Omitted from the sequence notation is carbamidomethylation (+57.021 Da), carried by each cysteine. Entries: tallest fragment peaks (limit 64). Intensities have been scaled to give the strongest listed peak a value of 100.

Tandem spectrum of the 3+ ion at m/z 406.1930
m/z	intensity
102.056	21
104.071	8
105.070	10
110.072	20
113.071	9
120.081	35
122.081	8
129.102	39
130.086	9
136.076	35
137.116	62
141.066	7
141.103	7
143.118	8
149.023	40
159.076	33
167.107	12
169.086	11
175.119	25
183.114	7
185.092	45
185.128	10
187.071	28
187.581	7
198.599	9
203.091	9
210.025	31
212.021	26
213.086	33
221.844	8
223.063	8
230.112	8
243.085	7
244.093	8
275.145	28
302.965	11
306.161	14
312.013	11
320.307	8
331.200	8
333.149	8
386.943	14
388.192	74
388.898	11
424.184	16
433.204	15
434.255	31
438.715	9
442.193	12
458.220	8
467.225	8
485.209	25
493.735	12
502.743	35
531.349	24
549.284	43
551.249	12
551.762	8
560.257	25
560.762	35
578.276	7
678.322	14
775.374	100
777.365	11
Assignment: PDAGTPEDKMR
Probability correct: 0.99
Modifications: none
Elemental formula: C49H81N15O19S
Precursor mass error: +1.5 ppm
Bonds covered: 10 of 10
Protein: Sec1 family domain-containing protein 1 (SCFD1, Q8WVM8)
Position in protein: 445-455
Taxon: Homo sapiens
Observed mass: 1215.557 Da
Residues the ladder does not order: none
Marked peaks: 175.12 -> y1, 306.16 -> y2, 434.26 -> y3, 549.28 -> y4, 275.15 -> y4(2+), 678.32 -> y5, 775.37 -> y6, 388.19 -> y6(2+), 438.72 -> y7(2+), 467.23 -> y8(2+), 502.74 -> y9(2+), 560.26 -> y10(2+), 213.09 -> b2, 442.19 -> b5, 458.22 -> y8-H2O(2+), 493.74 -> y9-H2O(2+), 551.25 -> y10-H2O(2+), 424.18 -> b5-H2O, 185.09 -> a2, 141.07 -> internal-GT-H2O, 159.08 -> internal-GT, 187.07 -> internal-DA, 230.11 -> internal-AGT, 244.09 -> internal-DAG, 102.06 -> Imm-E

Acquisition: The origin of the sample is Homo sapiens. Conditions of this sample: material: prostate tissue, FFPE radical prostatectomy; extract: whole cell protein extract, FASP digest; method: super-SILAC spike-in, SAX fractionation, Q Exactive. MS/MS fragmentation: HCD.